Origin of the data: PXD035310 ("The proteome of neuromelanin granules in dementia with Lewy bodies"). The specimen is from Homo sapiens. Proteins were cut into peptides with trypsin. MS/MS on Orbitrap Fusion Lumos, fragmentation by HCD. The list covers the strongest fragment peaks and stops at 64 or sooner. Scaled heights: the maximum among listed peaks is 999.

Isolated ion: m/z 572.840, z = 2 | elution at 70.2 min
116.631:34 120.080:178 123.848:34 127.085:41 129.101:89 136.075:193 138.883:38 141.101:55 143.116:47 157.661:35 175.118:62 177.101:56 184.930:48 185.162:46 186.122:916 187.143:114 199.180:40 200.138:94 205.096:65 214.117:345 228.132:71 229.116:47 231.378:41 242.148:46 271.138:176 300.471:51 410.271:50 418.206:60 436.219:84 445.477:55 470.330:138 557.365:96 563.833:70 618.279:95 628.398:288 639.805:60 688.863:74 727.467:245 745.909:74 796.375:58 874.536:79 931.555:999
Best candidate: [Carbamidomethyl]-GVGFVASPLLK
Assignment confidence: favoured, 65%
Observed mass: 1143.665 Da
Fragment annotation:
y(9)	931.56
a(2)	186.12
b(2)	214.12
y(6)	628.40
y(7)	727.47
Imm-F	120.08
b(3)	271.14
y(4)	470.33
y(5)	557.37
y(1)-H2O	129.10
y(8)	874.54
parent-H2O(2+)	563.83
internal GF	205.10
b(4)	418.21
internal GF-CO	177.10